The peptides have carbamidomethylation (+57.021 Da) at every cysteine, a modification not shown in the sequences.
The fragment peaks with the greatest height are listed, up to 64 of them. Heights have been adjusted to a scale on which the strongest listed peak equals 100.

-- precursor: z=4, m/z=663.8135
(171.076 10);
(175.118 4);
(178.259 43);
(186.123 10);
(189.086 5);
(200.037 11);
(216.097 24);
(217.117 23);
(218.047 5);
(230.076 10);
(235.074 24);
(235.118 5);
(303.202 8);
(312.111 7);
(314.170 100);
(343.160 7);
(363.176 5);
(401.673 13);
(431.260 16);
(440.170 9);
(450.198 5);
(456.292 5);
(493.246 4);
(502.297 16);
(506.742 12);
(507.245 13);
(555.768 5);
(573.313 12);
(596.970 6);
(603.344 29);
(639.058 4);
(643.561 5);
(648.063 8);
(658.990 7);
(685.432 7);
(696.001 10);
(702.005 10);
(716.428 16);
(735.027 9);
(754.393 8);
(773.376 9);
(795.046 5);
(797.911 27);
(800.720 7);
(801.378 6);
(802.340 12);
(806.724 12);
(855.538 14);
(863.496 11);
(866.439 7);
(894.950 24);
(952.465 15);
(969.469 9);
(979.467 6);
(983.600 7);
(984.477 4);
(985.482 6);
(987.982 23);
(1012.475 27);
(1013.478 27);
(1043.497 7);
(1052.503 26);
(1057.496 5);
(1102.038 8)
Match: SM(+15.99)TNVEADGHSGRDQSTFLTAGAGVK
Match confidence: 99%
Modifications: oxidation on M2
Elemental formula: C108H174N34O42S
Intensity explained: 40%
Bond coverage: 15 of 25
Precursor neutral mass: 2651.225 Da
Stretches of unproven order: S1-M2, T3-N4, G12-T17, G22-A23, G24-K26
Annotated peaks: 303.20 -> y3+ | 431.26 -> y5+ | 502.30 -> y6+ | 603.34 -> y7+ | 716.43 -> y8+ | 863.50 -> y9+ | 754.39 -> y15++ | 797.91 -> y16++ | 866.44 -> y17++ | 894.95 -> y18++ | 596.97 -> y18+++ | 952.47 -> y19++ | 987.98 -> y20++ | 658.99 -> y20+++ | 1052.50 -> y21++ | 702.01 -> y21+++ | 1102.04 -> y22++ | 735.03 -> y22+++ | 806.72 -> y24+++ | 235.07 -> b2+ | 979.47 -> y20-NH3++ | 1043.50 -> y21-H2O++ | 171.08 -> b2-CH4SO+ | 343.16 -> int(NVE)

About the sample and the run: Cleaved with trypsin. Setup: Orbitrap Fusion Lumos, HCD.